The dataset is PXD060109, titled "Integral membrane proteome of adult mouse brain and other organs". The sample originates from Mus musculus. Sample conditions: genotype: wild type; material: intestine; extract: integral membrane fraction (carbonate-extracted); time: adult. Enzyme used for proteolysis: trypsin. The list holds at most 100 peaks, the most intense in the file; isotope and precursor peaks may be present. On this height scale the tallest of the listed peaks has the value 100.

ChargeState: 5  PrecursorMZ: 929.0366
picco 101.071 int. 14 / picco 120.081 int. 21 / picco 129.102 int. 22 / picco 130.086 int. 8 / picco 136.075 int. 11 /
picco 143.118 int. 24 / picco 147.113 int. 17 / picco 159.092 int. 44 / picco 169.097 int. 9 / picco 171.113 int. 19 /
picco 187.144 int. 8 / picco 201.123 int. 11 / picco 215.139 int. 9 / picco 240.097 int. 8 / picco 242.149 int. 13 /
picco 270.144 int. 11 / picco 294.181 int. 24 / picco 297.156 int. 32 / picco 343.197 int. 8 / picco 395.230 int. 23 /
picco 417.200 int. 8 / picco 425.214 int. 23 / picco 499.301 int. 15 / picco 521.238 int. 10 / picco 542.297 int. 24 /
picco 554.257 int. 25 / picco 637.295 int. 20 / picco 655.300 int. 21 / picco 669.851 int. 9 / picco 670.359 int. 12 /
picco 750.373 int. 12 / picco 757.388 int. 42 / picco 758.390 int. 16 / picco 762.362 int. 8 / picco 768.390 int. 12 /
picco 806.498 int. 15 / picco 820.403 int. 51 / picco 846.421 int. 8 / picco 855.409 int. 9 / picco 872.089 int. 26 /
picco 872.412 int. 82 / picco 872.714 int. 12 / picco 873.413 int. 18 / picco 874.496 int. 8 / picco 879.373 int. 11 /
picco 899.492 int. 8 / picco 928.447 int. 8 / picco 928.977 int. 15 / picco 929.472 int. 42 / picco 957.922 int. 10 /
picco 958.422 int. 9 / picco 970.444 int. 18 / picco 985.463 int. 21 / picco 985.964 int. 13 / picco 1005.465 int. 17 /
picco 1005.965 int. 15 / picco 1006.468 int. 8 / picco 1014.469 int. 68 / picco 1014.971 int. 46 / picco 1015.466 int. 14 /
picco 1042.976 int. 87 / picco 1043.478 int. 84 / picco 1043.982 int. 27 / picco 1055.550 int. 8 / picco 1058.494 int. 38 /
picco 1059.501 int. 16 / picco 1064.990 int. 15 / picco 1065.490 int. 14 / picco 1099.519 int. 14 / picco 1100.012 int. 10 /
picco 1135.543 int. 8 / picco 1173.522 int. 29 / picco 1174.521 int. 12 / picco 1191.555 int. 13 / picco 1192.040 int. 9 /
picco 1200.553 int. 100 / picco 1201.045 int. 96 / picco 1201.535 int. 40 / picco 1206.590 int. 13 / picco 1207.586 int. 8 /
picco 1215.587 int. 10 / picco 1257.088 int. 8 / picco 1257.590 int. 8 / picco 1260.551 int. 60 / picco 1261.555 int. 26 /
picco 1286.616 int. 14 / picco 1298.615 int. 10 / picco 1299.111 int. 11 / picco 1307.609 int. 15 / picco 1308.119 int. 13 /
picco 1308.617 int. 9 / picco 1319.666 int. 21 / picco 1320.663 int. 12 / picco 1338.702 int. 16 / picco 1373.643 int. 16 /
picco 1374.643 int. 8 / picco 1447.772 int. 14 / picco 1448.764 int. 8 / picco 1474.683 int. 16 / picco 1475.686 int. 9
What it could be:
1. GLATFC[+57.0215]LDKEALKDEYDDLSDLTPAQQETLSDWDSQFTFK | confident, 99%
Error: +0.8 ppm | Bonds covered: 27 of 39 | From protein: Membrane-associated progesterone receptor component 1 (Pgrmc1, O55022) | Species: Mus musculus
Explained peaks: 147.113 -> y1 +K; 294.181 -> y2 +F; 395.230 -> y3 +T; 542.297 -> y4 +F; 670.359 -> y5 +Q; 757.388 -> y6 +S; 872.412 -> y7 +D; 1058.494 -> y8 +W; 1173.522 -> y9 +D; 1260.551 -> y10 +S; 1373.643 -> y11 +L; 1474.683 -> y12 +T; 1014.469 -> y17++; 1064.990 -> y18++ +T; 171.113 -> b2 +GL; 242.149 -> b3 +A; 343.197 -> b4 +T; 1135.543 -> b10; 1206.590 -> b11 +A; 1319.666 -> b12 +L; 1447.772 -> b13 +K; 846.421 -> b15++ +DE; 985.463 -> b17++ +YD; 1042.976 -> b18++ +D; 1099.519 -> b19++ +L; 762.362 -> b20+++ +S; 1200.553 -> b21++ +D; 1257.088 -> b22++ +L; 1307.609 -> b23++ +T; 129.102 -> y1-H2O; 130.086 -> y1-NH3; 521.238 -> y8-NH3++; 1005.465 -> y17-H2O++; 1192.040 -> b21-NH3++; 1298.615 -> b23-H2O++; 143.118 -> a2; 169.097 -> internal PA; 187.144 -> internal LT-CO; 201.123 -> internal LS; 215.139 -> internal LT; 270.144 -> internal TPA; 297.156 -> internal PAQ; 417.200 -> internal SDLT; 425.214 -> internal PAQQ; 554.257 -> internal PAQQE; 655.300 -> internal PAQQET; 101.071 -> Imm-Q; 120.081 -> Imm-F; 136.075 -> Imm-Y; 159.092 -> Imm-W; 758.390 -> y6 isotope; 873.413 -> y7 isotope; 985.964 -> b17++ isotope; 1005.965 -> y17-H2O++ isotope; 1006.468 -> y17-H2O++ 2nd isotope; 1014.971 -> y17++ isotope; 1015.466 -> y17++ 2nd isotope; 1043.478 -> b18++ isotope; 1043.982 -> b18++ 2nd isotope; 1059.501 -> y8 isotope; 1065.490 -> y18++ isotope; 1100.012 -> b19++ isotope; 1174.521 -> y9 isotope; 1201.045 -> b21++ isotope; 1207.586 -> b11 isotope; 1257.590 -> b22++ isotope; 1261.555 -> y10 isotope; 1299.111 -> b23-H2O++ isotope; 1308.119 -> b23++ isotope; 1308.617 -> b23++ 2nd isotope; 1320.663 -> b12 isotope; 1374.643 -> y11 isotope; 1448.764 -> b13 isotope; 1475.686 -> y12 isotope